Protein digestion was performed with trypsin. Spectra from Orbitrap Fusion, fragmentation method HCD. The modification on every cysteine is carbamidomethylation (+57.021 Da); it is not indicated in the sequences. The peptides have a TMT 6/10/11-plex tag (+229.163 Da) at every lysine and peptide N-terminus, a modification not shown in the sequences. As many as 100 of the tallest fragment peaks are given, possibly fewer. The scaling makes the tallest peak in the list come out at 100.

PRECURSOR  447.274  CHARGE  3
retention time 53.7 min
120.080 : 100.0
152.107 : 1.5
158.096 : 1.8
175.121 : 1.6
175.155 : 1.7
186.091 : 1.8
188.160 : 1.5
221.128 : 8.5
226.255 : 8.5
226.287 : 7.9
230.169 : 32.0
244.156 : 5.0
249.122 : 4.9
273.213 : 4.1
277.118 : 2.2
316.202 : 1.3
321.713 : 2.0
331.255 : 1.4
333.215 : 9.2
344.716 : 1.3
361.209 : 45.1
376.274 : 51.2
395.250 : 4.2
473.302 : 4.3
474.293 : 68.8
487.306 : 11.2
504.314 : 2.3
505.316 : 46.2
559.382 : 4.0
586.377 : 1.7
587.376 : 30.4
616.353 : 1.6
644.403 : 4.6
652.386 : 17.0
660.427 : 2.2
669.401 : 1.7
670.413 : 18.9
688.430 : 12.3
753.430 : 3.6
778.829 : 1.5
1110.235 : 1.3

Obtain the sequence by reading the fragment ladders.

From precursor m/z 447.274 and charge 3+, the neutral mass comes to 1338.800 Da.

The y-ion series, read from the C-terminus, with a start of 19.018 (water plus a proton):
y1 376.274: +357.256 = K(+229.16)
y2 505.316: +129.042 = E
y3 652.386: +147.070 = F
y4 753.430: +101.044 = T
MH+ - last y ion: 586.38 = residues not identified by this step

With a proton (1.007) as the starting point, the b ladder from the N-terminus reads:
b1 361.209: +360.202 = M with the terminal +229.16
b2 474.293: +113.084 = L/I
b3 587.376: +113.083 = L/I
b4 688.430: +101.054 = T
Delta mass, final b ion to full peptide (MH+ minus water): 633.37 = residues not identified by this step

Peptide match MILTFEK; calc. mass 1338.799 Da. The steps do not tell L from I, so the letters chosen there are not shown by the ladders.

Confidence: firm, 99%
Annotation:
ion	m/z
y1	376.274
y2	505.316
y3	652.386
y4	753.430
b1	361.209
b2	474.293
b3	587.376
b4	688.430
y2-H2O	487.306
y2-H2O(2+)	244.156
b4-H2O	670.413
a1	333.215
a3	559.382
a4	660.427
internal TF-CO	221.128
internal TF	249.122
internal FE	277.118
imm(F)	120.080
tag ion	230.169